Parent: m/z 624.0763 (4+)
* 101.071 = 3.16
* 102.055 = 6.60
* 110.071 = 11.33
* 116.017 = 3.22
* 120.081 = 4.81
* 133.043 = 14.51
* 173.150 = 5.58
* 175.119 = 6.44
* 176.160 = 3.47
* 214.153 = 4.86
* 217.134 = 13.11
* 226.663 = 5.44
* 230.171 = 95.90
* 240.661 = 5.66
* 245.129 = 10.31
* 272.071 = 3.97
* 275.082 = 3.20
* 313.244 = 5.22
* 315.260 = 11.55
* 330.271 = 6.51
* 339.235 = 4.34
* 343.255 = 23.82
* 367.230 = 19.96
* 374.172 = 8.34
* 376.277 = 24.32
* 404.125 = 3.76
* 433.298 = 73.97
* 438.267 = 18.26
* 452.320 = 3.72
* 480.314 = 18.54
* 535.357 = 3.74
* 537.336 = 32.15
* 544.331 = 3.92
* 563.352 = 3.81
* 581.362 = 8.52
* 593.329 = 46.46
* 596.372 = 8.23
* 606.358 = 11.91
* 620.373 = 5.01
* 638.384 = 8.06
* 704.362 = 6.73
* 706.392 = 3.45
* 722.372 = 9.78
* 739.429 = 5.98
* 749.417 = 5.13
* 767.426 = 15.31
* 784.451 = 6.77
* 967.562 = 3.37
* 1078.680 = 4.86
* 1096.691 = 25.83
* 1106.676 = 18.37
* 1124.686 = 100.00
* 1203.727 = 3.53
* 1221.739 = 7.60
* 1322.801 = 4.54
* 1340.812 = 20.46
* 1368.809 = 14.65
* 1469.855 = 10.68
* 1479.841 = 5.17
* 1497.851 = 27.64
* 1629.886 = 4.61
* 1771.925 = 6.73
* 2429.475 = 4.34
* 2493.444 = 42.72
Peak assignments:
102.06  E immonium
110.07  H immonium
120.08  F immonium
133.04  C(cam) immonium
217.13  int. PF-CO
230.17  intact tag
240.66  b2^2
245.13  int. PF
275.08  int. C[+57.0215]N
315.26  a1
343.26  b1
374.17  int. PFE
376.28  y1
404.13  int. EC[+57.0215]N
433.30  y2
452.32  a2
480.31  b2
544.33  int. GEK[+229.1629]
563.35  b3-H2O
581.36  b3
593.33  y3
620.37  b4-H2O
638.38  b4
704.36  y4-H2O
722.37  y4
739.43  a5
767.43  b5
1096.69  a6
1106.68  b6-H2O
1124.69  b6
1203.73  b7-H2O
1221.74  b7
1340.81  a8
1368.81  b8
1469.86  a9
1479.84  b9-H2O
1497.85  b9
1771.93  b11
Hits:
1) [+229.1629]-IHTGEK[+229.1629]PFEC[+57.0215]NEC[+57.0215]GK[+229.1629] 0.99
Elemental formula: C99[13C]12H176N25[15N]3O32S2 | Calculated monoisotopic mass: 2492.2761 Da | Error: +0.0 ppm | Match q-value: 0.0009 | Precursor neutral mass: 2492.276 Da

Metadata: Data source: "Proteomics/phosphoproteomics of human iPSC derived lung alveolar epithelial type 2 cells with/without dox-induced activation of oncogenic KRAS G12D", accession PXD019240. Biological source: Homo sapiens. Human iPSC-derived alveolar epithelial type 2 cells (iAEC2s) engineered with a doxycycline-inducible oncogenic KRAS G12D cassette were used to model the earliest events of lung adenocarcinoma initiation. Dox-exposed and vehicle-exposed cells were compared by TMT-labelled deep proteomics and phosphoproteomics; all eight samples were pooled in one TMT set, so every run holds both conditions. The sample: strain: iPSC line with NKX2-1 GFP and SFTPC tdTomato reporters; material: iPSC-derived alveolar epithelial type 2 cells; genotype: doxycycline-inducible KRAS G12D in AAVS1; extract: whole proteome; tmt mix: doxycycline vs vehicle. Enzymatic digestion was performed using trypsin. The measurements were made on Q Exactive HF-X. Peaks come from MaxQuant's processed lists, in which most multiply charged fragments are given as 1+.